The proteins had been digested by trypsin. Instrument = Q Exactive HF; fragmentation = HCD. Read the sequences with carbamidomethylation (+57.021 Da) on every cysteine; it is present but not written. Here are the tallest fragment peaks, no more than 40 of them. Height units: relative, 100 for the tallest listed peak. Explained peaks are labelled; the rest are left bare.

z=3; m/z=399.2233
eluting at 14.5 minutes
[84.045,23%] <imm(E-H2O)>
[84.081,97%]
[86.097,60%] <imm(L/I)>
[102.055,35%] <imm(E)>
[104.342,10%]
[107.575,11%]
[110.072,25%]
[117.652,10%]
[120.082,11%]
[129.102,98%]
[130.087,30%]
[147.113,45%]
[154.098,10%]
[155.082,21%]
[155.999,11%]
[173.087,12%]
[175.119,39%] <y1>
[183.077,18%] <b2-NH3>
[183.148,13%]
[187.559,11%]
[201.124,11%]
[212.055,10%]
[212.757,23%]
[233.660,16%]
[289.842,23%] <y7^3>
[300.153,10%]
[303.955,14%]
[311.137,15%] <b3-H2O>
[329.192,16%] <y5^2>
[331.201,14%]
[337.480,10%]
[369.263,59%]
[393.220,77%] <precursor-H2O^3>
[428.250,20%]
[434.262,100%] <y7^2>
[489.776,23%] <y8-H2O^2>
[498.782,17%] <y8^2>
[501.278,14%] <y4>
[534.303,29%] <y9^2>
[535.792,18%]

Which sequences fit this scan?
QAEPLRPQTR
How sure: firm